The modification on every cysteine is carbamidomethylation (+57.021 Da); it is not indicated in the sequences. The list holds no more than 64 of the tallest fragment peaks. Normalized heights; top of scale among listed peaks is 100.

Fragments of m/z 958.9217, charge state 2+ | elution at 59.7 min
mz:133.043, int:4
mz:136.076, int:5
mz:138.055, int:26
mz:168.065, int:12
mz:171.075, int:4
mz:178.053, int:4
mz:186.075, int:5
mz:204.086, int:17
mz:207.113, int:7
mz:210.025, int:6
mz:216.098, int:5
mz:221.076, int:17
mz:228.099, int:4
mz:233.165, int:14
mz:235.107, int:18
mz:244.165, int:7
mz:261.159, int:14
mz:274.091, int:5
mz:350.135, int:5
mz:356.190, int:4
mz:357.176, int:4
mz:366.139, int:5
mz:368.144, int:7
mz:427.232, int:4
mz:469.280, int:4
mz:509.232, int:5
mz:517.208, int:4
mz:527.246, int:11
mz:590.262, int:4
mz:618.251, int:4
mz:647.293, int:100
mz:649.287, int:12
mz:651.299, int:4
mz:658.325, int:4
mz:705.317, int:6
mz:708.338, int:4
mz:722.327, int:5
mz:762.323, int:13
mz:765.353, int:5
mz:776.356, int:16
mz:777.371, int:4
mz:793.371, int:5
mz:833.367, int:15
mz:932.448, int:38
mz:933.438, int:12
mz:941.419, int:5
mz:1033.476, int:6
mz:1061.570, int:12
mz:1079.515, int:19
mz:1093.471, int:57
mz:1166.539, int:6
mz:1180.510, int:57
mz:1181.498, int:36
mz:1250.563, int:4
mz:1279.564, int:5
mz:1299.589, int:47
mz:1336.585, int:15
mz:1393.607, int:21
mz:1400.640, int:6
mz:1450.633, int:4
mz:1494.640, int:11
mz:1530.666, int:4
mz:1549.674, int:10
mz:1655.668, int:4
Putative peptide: ADIGCTPGSGKDYAGVFSD [0.90]
Elemental formula: C81H121N21O31S; Calculated monoisotopic mass: 1915.8258 Da; Mass error: +1.6 ppm; Source protein: Complement C3 (C3, P01024); Position in protein: 623-641; Cleavage: one end was not made by the enzyme; Stretches of unproven order: A1-G4, P7-A14, S18-D19
Peak assignments: 133.043 [C(cam) immonium], 136.076 [Y immonium], 221.076 [y2], 350.135 [y3-H2O], 357.176 [b4], 368.144 [y3], 517.208 [b5], 590.262 [a6], 618.251 [b6], 1299.589 [y13], 1393.607 [b14], 1400.640 [y14], 1450.633 [b15], 1549.674 [b16]

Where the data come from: The sample material stems from Homo sapiens. Digestion enzyme: trypsin. The mass spectrometer used for acquisition was Q Exactive HF.